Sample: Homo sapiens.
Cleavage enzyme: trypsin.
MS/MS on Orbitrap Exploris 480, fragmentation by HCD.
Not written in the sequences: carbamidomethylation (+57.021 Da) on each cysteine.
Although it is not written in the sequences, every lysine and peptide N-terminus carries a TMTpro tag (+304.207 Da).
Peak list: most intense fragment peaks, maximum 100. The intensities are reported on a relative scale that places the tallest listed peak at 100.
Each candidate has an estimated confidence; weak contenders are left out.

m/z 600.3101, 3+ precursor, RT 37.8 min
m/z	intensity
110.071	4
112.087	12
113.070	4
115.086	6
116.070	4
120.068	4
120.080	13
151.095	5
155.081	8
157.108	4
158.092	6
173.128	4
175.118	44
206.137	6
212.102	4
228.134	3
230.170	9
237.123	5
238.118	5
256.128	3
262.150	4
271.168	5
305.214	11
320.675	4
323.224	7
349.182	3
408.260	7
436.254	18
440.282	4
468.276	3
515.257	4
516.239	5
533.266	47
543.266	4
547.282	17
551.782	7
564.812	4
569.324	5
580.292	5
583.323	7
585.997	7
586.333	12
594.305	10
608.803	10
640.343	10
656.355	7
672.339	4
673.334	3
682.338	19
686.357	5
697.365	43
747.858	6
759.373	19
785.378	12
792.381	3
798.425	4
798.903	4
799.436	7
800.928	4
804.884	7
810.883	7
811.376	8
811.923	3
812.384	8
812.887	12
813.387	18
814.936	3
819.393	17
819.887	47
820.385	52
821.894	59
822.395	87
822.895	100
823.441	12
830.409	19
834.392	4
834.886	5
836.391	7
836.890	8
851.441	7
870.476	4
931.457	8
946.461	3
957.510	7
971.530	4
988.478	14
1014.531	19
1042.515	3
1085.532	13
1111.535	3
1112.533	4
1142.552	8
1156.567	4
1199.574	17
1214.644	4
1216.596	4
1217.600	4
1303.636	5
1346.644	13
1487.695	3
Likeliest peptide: MFGGPGTASRPSSSR (99%)
Mods: only the fixed ones
Molecular formula: C69[13C]7H124N22[15N]2O24S
Calculated monoisotopic mass: 1797.9117 Da
Precursor error: -1.8 ppm
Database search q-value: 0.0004
Protein: Vimentin (VIM, P08670)
Location: 14-28
Taxon: Homo sapiens
Precursor neutral mass: 1797.908 Da
Residues the ladder does not order: P5-G6, T7-R10, P11-S12
Peak labels: 533.27 [y(5)]; 175.12 [y(1)]; 697.37 [b(4)]; 682.34 [y(14)++]; 830.41 [y(8)-NH3]; 759.37 [y(7)-NH3]; 436.25 [b(1)]; 1199.57 [y(13)-NH3]; 988.48 [y(10)-NH3]; 120.08 [immonium F]; 1346.64 [y(14)-NH3]; 1085.53 [y(11)-NH3]; 823.44 [a(6)]; 112.09 [immonium R-NH3]; 305.21 [cleaved tag]; 640.34 [b(3)]; 608.80 [y(13)++]; 594.31 [precursor-H2O+++]; 1142.55 [y(12)-NH3]; 931.46 [y(9)-NH3]; 551.78 [y(11)++]; 851.44 [b(6)]; 583.32 [b(2)]; 408.26 [a(1)]; 158.09 [y(1)-NH3]; 580.29 [y(12)++]; 238.12 [internal PGT-H2O]; 516.24 [y(5)-NH3]; 543.27 [y(11)-NH3++]; 672.34 [y(6)-NH3]; 1217.60 [y(13) M+1]; 262.15 [y(2)]; 515.26 [y(5)-H2O]; 1216.60 [y(13)]; 157.11 [y(1)-H2O]; 212.10 [internal GGP]; 349.18 [y(3)]; 673.33 [y(14)-H2O++]; 256.13 [internal PGT]